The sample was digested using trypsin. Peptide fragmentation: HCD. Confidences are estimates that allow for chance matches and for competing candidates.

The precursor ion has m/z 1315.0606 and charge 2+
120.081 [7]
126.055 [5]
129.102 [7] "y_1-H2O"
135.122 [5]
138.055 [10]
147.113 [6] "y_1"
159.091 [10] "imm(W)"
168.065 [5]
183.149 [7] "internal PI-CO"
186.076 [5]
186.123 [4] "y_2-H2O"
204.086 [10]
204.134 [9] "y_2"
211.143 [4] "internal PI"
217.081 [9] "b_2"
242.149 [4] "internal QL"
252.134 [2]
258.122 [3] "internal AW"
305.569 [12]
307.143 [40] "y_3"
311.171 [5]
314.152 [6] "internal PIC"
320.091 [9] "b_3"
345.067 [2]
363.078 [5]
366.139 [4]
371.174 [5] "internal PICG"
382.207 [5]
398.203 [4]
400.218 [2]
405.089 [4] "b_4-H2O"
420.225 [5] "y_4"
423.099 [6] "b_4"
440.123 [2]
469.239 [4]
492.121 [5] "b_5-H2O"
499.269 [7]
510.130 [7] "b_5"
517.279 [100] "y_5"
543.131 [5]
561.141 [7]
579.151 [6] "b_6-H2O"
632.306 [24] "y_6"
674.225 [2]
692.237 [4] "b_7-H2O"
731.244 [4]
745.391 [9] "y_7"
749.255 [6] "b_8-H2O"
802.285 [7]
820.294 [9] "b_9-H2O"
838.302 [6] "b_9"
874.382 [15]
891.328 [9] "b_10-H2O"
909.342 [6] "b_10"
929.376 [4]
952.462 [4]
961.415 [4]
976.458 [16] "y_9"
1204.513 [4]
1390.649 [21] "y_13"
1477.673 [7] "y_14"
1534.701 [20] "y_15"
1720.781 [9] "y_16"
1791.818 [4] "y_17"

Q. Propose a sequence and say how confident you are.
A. SECCSSLGAAWGSPCTICQLDPICGK (99%)

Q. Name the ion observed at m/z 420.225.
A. At m/z 420.225: y_4, corresponding to the last 4 residues (ICGK), charge 1+.

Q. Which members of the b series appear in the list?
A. b2, b3, b4, b5, b9 and b10.

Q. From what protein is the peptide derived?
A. Fibrillin-1 (Fbn1, Q61554), residues 875 to 900.

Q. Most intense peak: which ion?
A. m/z 517.279 is assigned as y_5, that is, the last 5 residues (PICGK), charge 1+.